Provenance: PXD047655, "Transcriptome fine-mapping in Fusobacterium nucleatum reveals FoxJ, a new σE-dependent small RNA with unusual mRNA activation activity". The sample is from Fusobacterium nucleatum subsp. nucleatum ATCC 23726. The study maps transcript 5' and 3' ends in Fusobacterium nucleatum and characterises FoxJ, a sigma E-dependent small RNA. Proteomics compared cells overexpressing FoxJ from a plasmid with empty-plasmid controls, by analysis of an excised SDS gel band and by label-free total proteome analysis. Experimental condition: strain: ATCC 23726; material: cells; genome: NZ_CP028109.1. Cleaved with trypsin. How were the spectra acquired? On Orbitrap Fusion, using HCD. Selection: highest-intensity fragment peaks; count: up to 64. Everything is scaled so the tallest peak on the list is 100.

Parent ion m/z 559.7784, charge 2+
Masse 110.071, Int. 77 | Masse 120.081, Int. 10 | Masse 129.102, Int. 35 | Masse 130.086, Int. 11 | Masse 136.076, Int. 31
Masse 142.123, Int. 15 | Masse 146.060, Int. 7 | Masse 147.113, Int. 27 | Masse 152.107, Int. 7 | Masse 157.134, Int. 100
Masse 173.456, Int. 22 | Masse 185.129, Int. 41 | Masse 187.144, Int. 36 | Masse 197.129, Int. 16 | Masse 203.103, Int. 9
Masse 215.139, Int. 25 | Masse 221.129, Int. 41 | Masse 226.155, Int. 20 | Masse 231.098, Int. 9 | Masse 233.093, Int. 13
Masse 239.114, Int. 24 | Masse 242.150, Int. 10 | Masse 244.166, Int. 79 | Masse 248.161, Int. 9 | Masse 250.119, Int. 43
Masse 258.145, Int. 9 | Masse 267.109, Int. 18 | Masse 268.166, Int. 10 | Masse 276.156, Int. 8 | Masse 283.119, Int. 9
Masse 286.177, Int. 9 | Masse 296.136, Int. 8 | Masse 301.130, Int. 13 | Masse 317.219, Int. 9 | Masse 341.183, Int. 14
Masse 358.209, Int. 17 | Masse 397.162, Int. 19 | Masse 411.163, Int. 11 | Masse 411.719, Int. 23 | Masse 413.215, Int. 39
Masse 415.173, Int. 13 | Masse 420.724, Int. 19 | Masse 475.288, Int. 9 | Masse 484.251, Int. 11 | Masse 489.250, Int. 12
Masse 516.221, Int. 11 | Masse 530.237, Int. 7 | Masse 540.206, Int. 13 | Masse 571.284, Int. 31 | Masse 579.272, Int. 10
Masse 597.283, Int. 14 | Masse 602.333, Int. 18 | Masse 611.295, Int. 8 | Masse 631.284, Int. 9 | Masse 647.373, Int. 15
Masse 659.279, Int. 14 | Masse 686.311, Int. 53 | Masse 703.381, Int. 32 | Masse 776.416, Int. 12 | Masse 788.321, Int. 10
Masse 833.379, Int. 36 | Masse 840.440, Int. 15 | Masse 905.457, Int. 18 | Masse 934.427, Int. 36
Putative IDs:
* ALTFDSAHEK [99%]
Monoisotopic mass: 1117.5404 Da
Precursor mass error: +1.7 ppm
Bond coverage: 8 of 9
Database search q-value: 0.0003
Protein's organism: Fusobacterium nucleatum
Precursor neutral mass: 1117.542 Da
Order not shown by the fragments: A1-L2
Fragment matches:
- 110.071: imm. H
- 120.081: imm. F
- 129.102: y1-H2O
- 130.086: y1-NH3
- 147.113: y1
- 157.134: a2
- 185.129: b2
- 258.145: y2-H2O
- 268.166: b3-H2O
- 276.156: y2
- 286.177: b3
- 296.136: internal SAH
- 411.163: internal DSAH
- 413.215: y3
- 484.251: y4
- 571.284: y5
- 686.311: y6
- 833.379: y7
- 934.427: y8
Probable second peptide in the scan: NYHTLMNPK/2 at m/z 559.28, with y2 244.166, y3 358.209, b3 415.173, y4 489.250, b4 516.221, y5 602.333, y6 703.381, y7 840.440